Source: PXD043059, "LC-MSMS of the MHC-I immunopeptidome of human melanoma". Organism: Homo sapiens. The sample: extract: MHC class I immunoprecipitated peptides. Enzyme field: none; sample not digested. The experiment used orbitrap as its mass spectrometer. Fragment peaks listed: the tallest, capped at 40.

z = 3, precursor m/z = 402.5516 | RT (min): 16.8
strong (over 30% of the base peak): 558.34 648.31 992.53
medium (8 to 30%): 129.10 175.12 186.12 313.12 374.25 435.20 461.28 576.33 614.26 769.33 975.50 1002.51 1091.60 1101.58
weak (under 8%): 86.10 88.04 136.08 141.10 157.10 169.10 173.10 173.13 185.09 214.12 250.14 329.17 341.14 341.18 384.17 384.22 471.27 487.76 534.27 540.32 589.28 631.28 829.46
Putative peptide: NVYRDPSAKR - almost certain
Calculated mass: 1204.6313 Da
Precursor error: +1.4 ppm
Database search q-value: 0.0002
Protein: Ubiquitin carboxyl-terminal hydrolase 54 (USP54, Q70EL1)
Protein positions: 684-693
Order not fixed by the main ion series: R4-D5, A8-K9
Assigned peaks: 88.04: D immonium; 136.08: Y immonium; 157.10: PS-CO internal; 175.12: y1+; 185.09: PS internal; 186.12: a2+; 214.12: b2+; 374.25: y3+; 384.22: PSAK internal; 435.20: YRD internal; 461.28: y4+; 487.76: y8-H2O++; 534.27: VYRD internal; 540.32: y5-H2O+; 558.34: y5+; 631.28: b5-NH3+; 648.31: b5+; 829.46: y7+; 975.50: y8-NH3+; 992.53: y8+; 1091.60: y9+